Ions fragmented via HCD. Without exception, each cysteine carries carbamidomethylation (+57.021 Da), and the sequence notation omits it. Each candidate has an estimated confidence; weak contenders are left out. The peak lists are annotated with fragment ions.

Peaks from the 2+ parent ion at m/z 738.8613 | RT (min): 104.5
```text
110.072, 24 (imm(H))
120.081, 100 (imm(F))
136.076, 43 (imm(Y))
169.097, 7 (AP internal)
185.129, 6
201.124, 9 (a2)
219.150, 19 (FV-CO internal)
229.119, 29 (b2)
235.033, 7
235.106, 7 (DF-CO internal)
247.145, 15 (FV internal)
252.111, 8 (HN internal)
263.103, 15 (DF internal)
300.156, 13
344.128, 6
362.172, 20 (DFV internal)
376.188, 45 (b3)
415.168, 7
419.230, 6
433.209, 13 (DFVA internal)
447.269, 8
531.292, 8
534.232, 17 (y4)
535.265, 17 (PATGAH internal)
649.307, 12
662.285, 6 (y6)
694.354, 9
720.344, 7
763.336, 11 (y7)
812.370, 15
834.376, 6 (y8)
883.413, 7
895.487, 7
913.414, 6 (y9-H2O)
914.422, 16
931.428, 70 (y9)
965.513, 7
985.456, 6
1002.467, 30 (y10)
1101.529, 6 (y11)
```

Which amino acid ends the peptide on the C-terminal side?
It is threonine (T).

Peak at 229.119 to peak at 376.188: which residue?
A residue mass of 147.068, that of phenylalanine (F), matches the observed gap of 147.069.

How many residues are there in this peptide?
Number of residues: 14.

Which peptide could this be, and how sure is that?
LDFVAPATGAHNYT (almost certain)